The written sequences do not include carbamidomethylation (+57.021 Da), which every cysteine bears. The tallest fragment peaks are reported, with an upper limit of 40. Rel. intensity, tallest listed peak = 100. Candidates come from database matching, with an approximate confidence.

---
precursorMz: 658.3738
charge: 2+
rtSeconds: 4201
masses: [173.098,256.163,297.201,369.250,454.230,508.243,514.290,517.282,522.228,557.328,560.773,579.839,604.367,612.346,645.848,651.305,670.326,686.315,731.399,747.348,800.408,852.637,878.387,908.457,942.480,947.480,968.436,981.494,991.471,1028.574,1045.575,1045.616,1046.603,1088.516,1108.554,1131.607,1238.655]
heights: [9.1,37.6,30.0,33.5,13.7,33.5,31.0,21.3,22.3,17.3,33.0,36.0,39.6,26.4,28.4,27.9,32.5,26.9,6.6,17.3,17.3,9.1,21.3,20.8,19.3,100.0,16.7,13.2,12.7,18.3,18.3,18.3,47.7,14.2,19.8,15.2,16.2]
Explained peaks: b3 256.163, b4 369.250, y4 517.282, y5-H2O 612.346, y6 731.399, y8 947.480, y10 1131.607
Suggested sequence: LAALSETLWSPK
Match confidence: 0.90
Close rivals: nothing close
Modified residues: none
Formula: C61H98N14O18
Mass error: +11.2 ppm
From protein: beta-N-acetylhexosaminidase (Fjoh_2039, A5FIA4)

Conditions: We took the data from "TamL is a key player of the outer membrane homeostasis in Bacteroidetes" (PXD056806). The sample material stems from Flavobacterium johnsoniae. Sample details: medium: CYE medium. Digestion enzyme: trypsin. Instrument of acquisition: timsTOF Pro.